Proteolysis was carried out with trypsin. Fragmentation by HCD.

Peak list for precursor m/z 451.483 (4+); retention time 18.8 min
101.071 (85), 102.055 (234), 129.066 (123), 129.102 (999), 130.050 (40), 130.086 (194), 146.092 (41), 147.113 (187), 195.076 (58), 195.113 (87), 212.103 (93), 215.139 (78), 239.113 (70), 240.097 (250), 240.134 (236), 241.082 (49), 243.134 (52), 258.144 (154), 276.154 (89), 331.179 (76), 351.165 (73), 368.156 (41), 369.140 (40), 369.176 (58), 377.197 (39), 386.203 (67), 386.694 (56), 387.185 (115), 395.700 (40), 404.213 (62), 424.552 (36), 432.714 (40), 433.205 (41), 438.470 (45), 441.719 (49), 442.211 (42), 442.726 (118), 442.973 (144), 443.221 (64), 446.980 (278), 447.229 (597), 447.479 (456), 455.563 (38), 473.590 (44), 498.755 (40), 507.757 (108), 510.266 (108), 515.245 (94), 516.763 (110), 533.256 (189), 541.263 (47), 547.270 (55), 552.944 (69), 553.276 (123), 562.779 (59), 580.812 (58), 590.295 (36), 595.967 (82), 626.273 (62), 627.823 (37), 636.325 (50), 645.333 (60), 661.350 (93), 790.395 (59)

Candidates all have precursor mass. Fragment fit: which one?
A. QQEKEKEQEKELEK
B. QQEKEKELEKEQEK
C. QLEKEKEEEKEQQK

Option B. In terms of matched b and y ions, the counts are 7 for A, 13 for B and 5 for C.

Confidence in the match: 99%
Peak assignments: y1 +K = 147.113, y2 +E = 276.154, y3 +Q = 404.213, y4 +E = 533.256, y5 +K = 661.350, y5²⁺ = 331.179, y6 +E = 790.395, y6²⁺ = 395.700, y8²⁺ +EL = 516.763, y9²⁺ +K = 580.812, y10²⁺ +E = 645.333, b6²⁺ = 386.203, b13³⁺ = 552.944, y1-H2O = 129.102, y1-NH3 = 130.086, y2-H2O = 258.144, y3-NH3 = 387.185, y4-H2O = 515.245, y6-H2O²⁺ = 386.694, y8-H2O²⁺ = 507.757, y10-H2O²⁺ = 636.325, b2-H2O = 239.113, b2-NH3 = 240.097, b3-H2O = 368.156, b3-NH3 = 369.140, b5-NH3 = 626.273, b6-H2O²⁺ = 377.197, b7-H2O²⁺ = 441.719, b7-NH3²⁺ = 442.211, b8-NH3²⁺ = 498.755, b9-H2O²⁺ = 562.779, a1 = 101.071, precursor-H2O⁴⁺ = 446.980, precursor-NH3⁴⁺ = 447.229, int(EL-CO) = 215.139, int(EL) = 243.134, imm. E = 102.055, precursor-NH3⁴⁺ 13C = 447.479, b13³⁺ 13C = 553.276